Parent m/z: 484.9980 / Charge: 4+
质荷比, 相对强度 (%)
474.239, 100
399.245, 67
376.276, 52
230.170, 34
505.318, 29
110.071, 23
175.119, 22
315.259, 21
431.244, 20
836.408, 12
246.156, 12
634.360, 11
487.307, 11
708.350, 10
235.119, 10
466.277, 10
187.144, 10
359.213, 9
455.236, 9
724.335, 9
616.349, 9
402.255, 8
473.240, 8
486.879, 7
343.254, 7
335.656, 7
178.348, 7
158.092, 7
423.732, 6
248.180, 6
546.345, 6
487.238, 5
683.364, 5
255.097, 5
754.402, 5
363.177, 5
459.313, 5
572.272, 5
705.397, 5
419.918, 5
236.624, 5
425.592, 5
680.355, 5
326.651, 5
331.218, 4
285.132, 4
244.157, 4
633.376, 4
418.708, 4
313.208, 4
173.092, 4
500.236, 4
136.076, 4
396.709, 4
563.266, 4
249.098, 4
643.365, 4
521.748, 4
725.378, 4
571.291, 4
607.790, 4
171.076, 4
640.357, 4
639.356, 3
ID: [+229.1629]-EDPHQHSTAAEEK[+229.1629]
Match probability: 99%
Monoisotopic mass: 1935.9692 Da
Share of listed intensity explained: 52%
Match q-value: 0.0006
Organism: Homo sapiens
Observed mass: 1935.963 Da
Order taken from the database: S7-A9
What each peak is: 376.276 y1, 505.318 y2, 634.360 y3, 705.397 y4, 359.213 b1, 474.239 b2, 571.291 b3, 708.350 b4, 836.408 b5, 418.708 b5^2, 487.238 b6^2, 487.307 y2-18, 244.157 y2-18^2, 616.349 y3-18, 521.748 b7-18^2, 572.272 b8-18^2, 607.790 b9-18^2, 331.218 a1, 680.355 a4, 173.092 int. TA, 235.119 int. PH, 363.177 int. PHQ, 500.236 int. PHQH, 110.071 imm H, 230.170 intact tag

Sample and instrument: Organisms in this study: Homo sapiens and Mus musculus. Experimental condition: material: patient-derived xenograft tumor; clinical group: ER-positive breast cancer; fraction: 04. Cleavage enzyme: trypsin. Acquisition: HCD on LTQ Orbitrap.